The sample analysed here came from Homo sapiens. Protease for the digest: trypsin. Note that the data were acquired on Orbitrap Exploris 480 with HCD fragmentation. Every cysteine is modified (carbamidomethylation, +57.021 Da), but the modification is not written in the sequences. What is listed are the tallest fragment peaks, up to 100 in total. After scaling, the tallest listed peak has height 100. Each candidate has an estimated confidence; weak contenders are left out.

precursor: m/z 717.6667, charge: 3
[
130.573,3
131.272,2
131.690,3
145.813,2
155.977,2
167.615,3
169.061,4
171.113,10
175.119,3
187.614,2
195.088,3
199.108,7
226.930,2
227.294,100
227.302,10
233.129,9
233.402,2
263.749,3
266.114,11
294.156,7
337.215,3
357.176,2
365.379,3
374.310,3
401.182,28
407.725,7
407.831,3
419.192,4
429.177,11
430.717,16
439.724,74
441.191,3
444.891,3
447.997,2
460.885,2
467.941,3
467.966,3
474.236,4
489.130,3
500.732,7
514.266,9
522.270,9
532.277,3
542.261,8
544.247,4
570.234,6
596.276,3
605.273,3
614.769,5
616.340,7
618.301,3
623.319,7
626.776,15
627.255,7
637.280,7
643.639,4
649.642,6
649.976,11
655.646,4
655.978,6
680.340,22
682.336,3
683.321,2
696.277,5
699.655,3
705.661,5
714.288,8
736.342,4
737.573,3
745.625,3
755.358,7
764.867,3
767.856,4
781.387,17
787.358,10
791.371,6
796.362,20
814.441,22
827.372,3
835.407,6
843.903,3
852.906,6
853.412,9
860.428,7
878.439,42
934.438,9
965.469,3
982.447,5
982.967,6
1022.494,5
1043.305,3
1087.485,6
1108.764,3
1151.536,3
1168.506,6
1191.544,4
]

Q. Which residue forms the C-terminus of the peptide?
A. The residue is arginine (R).

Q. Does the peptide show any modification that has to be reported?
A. Yes: oxidation on M9 and oxidation on M19.

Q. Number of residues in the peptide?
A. 20 residues.

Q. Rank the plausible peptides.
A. EGPYIGHVM[Oxidation]EGSPTGTTVM[Oxidation]R
Reliability: 99%

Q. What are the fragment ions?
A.
| m/z | ion |
|---|---|
| 175.119 | y1+ +R |
| 522.270 | y4+ +TVM[Oxidation] |
| 623.319 | y5+ +T |
| 680.340 | y6+ +G |
| 781.387 | y7+ +T |
| 878.439 | y8+ +P |
| 439.724 | y8++ |
| 965.469 | y9+ +S |
| 1022.494 | y10+ +G |
| 1151.536 | y11+ +E |
| 767.856 | y14++ +HVM[Oxidation] |
| 796.362 | y15++ +G |
| 852.906 | y16++ +I |
| 934.438 | y17++ +Y |
| 982.967 | y18++ +P |
| 655.646 | y18+++ |
| 500.732 | b9++ |
| 637.280 | b12++ +EGS |
| 616.340 | y6-CH4SO+ |
| 814.441 | y8-CH4SO+ |
| 860.428 | y8-H2O+ |
| 407.725 | y8-CH4SO++ |
| 430.717 | y8-H2O++ |
| 474.236 | y9-H2O++ |
| 787.358 | y15-H2O++ |
| 843.903 | y16-H2O++ |
| 169.061 | b2-H2O+ |
| 266.114 | b3-H2O+ |
| 429.177 | b4-H2O+ |
| 542.261 | b5-H2O+ |
| 835.407 | b8-H2O+ |
| 982.447 | b9-H2O+ |
| 1168.506 | b11-H2O+ |
| 171.113 | int. IG |
| 195.088 | int. GH |
| 199.108 | int. PT |
| 294.156 | int. GHV |
| 357.176 | int. PTGT |
| 441.191 | int. GHVM[Oxidation] |
| 655.978 | y18+++ isotope |
| 853.412 | y16++ isotope |